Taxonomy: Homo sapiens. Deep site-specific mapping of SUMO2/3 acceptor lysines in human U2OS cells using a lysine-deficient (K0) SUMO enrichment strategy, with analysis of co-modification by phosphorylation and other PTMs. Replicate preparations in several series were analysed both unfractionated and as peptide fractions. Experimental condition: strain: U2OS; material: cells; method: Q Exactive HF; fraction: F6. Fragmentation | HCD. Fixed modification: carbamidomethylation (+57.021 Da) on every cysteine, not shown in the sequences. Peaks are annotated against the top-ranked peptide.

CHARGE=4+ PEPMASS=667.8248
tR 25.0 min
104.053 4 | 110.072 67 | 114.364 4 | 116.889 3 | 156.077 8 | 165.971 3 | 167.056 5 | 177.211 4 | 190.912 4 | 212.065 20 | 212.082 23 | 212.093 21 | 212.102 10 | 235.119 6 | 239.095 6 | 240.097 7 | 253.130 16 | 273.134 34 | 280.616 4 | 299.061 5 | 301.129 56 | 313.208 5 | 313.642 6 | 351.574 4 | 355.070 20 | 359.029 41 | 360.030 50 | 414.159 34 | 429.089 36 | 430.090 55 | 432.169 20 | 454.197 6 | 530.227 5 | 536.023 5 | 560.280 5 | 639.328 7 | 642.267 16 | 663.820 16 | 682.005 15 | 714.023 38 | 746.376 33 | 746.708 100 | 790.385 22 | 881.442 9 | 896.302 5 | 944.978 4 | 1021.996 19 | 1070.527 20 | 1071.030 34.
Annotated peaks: 156.08 -> y1 +H, 253.13 -> y2 +P, 642.27 -> y6, 454.20 -> y8(2+) +HQ, 1022.00 -> y18(2+), 1070.53 -> y19(2+) +P, 714.02 -> y19(3+), 746.38 -> y20(3+) +P, 301.13 -> b2 +HY, 432.17 -> b3 +M, 313.64 -> b5(2+) +PP, 881.44 -> b15(2+), 235.12 -> y2-H2O, 414.16 -> b3-H2O, 273.13 -> a2, 104.05 -> M immonium, 110.07 -> H immonium, 1071.03 -> y19(2+) iso1
Candidate: HYMPPPYASLTRPLHHQASACPH
P(correct): 90%
Theoretical neutral mass: 2667.2587 Da | Error: +4.3 ppm | Explained intensity: 45% | Backbone bonds with an ion: 8 of 22 | Species: Homo sapiens | Order not shown by the fragments: H1-Y2, P6-H15, H16-Q17, A18-C21